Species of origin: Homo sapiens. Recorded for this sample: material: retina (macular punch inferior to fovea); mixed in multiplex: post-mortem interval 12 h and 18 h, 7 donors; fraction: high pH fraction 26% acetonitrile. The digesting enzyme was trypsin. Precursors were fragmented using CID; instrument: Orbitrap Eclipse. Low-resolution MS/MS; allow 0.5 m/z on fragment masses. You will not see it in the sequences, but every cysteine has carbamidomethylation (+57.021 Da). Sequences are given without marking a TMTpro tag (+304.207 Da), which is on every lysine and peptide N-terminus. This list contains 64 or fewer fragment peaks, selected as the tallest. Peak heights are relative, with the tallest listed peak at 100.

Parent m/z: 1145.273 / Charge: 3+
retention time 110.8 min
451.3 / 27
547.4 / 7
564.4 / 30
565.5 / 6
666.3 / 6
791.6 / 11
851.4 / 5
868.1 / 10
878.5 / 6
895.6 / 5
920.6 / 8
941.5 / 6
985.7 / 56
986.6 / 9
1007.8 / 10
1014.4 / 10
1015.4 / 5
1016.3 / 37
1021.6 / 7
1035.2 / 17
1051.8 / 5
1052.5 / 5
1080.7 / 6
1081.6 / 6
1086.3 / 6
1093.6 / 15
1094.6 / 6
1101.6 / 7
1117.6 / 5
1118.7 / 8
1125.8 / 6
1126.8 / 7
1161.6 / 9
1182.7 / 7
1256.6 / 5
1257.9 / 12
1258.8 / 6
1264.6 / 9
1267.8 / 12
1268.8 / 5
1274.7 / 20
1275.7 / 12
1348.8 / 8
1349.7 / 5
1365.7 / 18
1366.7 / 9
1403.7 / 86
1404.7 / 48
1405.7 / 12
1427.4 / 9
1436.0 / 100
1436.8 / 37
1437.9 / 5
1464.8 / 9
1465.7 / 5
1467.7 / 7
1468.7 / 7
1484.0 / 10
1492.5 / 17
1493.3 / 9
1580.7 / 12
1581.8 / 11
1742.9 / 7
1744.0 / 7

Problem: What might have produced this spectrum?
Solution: {"CVASEYFLEPEINLVTENTENILK": 0.99}

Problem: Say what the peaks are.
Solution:
m/z 451.3: y1+
m/z 547.4: y2-NH3+
m/z 564.4: y2+
m/z 565.5: y2+ 13C
m/z 791.6: y4+
m/z 851.4: b5+
m/z 920.6: y5+
m/z 985.7: b14++
m/z 1014.4: b6+
m/z 1015.4: b6+ 13C
m/z 1016.3: y15++
m/z 1021.6: y6+
m/z 1035.2: b15++
m/z 1080.7: y16++
m/z 1117.6: y7-H2O+
m/z 1118.7: y7-NH3+
m/z 1161.6: b7+
m/z 1256.6: b8-H2O+
m/z 1257.9: b19++
m/z 1264.6: y8+
m/z 1274.7: b8+
m/z 1275.7: b8+ 13C
m/z 1348.8: y9-NH3+
m/z 1349.7: y9-NH3+ 13C
m/z 1365.7: y9+
m/z 1366.7: y9+ 13C
m/z 1403.7: b9+
m/z 1404.7: b9+ 13C
m/z 1436.0: y22++ or b22++
m/z 1464.8: y10+
m/z 1465.7: y10+ 13C
m/z 1492.5: b23++
m/z 1742.9: b12+
m/z 1744.0: b12+ 13C

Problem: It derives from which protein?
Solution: Voltage-dependent calcium channel gamma-7 subunit (CACNG7, P62955), residues 72 to 95.